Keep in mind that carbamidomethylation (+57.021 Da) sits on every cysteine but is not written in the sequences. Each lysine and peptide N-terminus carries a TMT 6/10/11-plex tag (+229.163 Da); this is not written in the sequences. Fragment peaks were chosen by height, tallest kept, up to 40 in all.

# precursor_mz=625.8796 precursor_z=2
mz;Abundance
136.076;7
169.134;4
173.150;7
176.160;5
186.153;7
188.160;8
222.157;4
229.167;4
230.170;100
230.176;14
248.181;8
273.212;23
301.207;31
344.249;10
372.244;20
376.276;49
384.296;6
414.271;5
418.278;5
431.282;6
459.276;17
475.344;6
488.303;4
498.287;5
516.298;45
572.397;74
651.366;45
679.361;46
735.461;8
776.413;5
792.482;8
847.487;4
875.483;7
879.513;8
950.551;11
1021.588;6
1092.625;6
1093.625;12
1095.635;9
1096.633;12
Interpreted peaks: 376.28 = y1 +K, 475.34 = y2 +V, 572.40 = y3 +P, 735.46 = y4 +Y, 792.48 = y5 +G, 879.51 = y6 +S, 950.55 = y7 +A, 301.21 = b1 +A, 372.24 = b2 +A, 459.28 = b3 +S, 516.30 = b4 +G, 679.36 = b5 +Y, 776.41 = b6 +P, 875.48 = b7 +V, 498.29 = b4-H2O, 273.21 = a1, 344.25 = a2, 431.28 = a3, 488.30 = a4, 651.37 = a5, 847.49 = a7, 136.08 = imm Y, 230.17 = intact tag
Candidate: AASGYPVK (confident, 99%)
Calculated mass: 1249.7436 Da
Precursor mass error: +0.8 ppm
Share of listed intensity explained: 82%
Cleavages seen: 7 of 7
Organism: Homo sapiens
Observed mass: 1249.745 Da
Order taken from the database: none

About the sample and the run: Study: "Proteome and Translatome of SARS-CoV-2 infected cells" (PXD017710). Origin (species): Homo sapiens. The sample: run type: fraction series; material: cells; fraction: 4. Cleaved with trypsin. Fragmentation: HCD; instrument: Q Exactive HF.